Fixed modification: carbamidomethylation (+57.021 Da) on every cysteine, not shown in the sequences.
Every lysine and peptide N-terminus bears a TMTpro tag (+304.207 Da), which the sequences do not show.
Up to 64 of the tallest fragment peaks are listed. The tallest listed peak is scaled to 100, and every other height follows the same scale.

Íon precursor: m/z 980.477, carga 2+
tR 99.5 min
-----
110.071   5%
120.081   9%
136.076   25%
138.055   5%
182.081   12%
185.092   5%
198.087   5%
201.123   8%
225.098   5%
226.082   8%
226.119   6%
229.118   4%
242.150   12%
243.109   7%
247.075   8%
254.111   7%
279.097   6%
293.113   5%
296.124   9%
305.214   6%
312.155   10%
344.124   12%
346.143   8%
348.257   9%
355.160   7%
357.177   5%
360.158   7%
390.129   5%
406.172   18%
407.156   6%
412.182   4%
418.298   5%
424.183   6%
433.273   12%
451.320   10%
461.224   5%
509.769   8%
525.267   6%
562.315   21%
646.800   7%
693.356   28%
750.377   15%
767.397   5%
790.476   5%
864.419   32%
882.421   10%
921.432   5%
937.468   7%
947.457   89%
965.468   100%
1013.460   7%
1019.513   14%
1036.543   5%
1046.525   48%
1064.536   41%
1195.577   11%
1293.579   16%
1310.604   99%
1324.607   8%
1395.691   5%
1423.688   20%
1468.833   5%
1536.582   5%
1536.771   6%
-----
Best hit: QEMGNTVMDIIQNY
Assignment confidence: 0.99
Other contenders: nothing close
Molecular formula: C77[13C]7H135N19[15N]2O28S2 | Calculated mass: 1958.9402 Da | Bond coverage: 13 of 13 | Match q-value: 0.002 | Organism: Rattus norvegicus | Precursor neutral mass: 1958.939 Da | Cleavage: one end was not made by the enzyme | Order taken from the database: none
Annotation:
136.076,Imm-Y
182.081,y1
201.123,int. TV
229.118,int. DI
242.150,int. IQ
243.109,int. QN
247.075,int. MD
279.097,y2-NH3
296.124,y2
305.214,whole tag
346.143,int. VMD
360.158,int. MDI
406.172,y3-H2O
407.156,y3-NH3
424.183,y3
433.273,b1
562.315,b2
693.356,b3
750.377,b4
864.419,b5
937.468,a6
947.457,b6-H2O
965.468,b6
1036.543,a7
1046.525,b7-H2O
1064.536,b7
1195.577,b8
1293.579,b9-NH3
1310.604,b9
1395.691,a10
1423.688,b10
1536.771,b11

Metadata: The specimen is from Rattus norvegicus. Sample conditions: material: hippocampus; time: aged (70 weeks old at start); tmt mix: ethanol gavage and water gavage rats; fraction: 23. Proteolysis: trypsin. Data were collected on Q Exactive HF.